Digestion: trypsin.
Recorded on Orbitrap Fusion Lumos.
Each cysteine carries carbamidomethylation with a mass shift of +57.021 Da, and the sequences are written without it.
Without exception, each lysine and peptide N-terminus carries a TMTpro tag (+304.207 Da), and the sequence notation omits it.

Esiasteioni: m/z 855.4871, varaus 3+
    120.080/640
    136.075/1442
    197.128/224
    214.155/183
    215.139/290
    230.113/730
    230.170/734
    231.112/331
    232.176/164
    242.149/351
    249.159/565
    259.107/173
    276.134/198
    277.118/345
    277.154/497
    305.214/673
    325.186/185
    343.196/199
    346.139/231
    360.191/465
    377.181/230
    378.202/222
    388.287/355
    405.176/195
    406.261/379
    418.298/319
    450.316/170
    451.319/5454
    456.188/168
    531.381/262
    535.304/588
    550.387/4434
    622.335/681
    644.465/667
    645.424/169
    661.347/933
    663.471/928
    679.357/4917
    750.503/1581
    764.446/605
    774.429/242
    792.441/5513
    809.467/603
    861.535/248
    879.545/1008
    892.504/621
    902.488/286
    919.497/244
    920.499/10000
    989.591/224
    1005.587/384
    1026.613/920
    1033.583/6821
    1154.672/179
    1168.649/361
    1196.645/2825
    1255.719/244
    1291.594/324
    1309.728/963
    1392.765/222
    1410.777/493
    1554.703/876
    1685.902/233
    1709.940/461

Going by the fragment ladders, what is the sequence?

The 3+ precursor at m/z 855.4871 corresponds to a neutral mass of 2563.439 Da.

y ladder from the C-terminus, baseline water + proton = 19.018:
y1 451.319: +432.301 = K(+304.21)
y2 550.387: +99.068 = V
y3 663.471: +113.084 = L/I
y4 750.503: +87.032 = S
y5 879.545: +129.042 = E
y6 1026.613: +147.068 = F
y7 1154.672: +128.059 = Q
y8 1255.719: +101.047 = T
MH+ minus the last y ion: 1308.73 = a stretch that the mass alone does not identify

From a start of one proton (1.007), the b ions read from the N-terminal end:
b1 406.261: +405.254 = T with the terminal +304.21
b2 535.304: +129.043 = E
b3 622.335: +87.031 = S
b4 679.357: +57.022 = G
b5 792.441: +113.084 = L/I
b6 920.499: +128.058 = Q
b7 1033.583: +113.084 = L/I
b8 1196.645: +163.062 = Y
b9 1309.728: +113.083 = L/I
b10 1410.777: +101.049 = T
b12 1685.902: +275.125 = a gap (could be F + Q, in either order)

Matched peptide: TESGLQIYLTQFESLVK. Calculated mass: 2563.439 Da. The masses do not tell L from I, so that choice is not read from the ladders.

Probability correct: 99%
Fragment matches:
- 120.08: imm. F
- 136.08: imm. Y
- 197.13: internal LT-H2O
- 214.16: internal LQ-CO
- 215.14: internal LT
- 230.11: internal TQ
- 242.15: internal LQ
- 249.16: internal IY-CO
- 259.11: internal FE-H2O
- 276.13: internal QF
- 277.12: internal FE
- 277.15: internal IY
- 305.21: cleaved tag
- 325.19: internal LTQ-H2O
- 343.20: internal LTQ
- 360.19: internal YLT-H2O
- 377.18: internal TQF
- 378.20: internal YLT
- 405.18: internal QFE
- 406.26: b1
- 451.32: y1
- 535.30: b2
- 550.39: y2
- 622.34: b3
- 661.35: b4-H2O
- 663.47: y3
- 679.36: b4
- 750.50: y4
- 764.45: a5
- 774.43: b5-H2O
- 792.44: b5
- 861.54: y5-H2O
- 879.55: y5
- 892.50: a6
- 902.49: b6-H2O
- 920.50: b6
- 1005.59: a7
- 1026.61: y6
- 1033.58: b7
- 1154.67: y7
- 1168.65: a8
- 1196.65: b8
- 1255.72: y8
- 1309.73: b9
- 1392.77: b10-H2O
- 1410.78: b10
- 1685.90: b12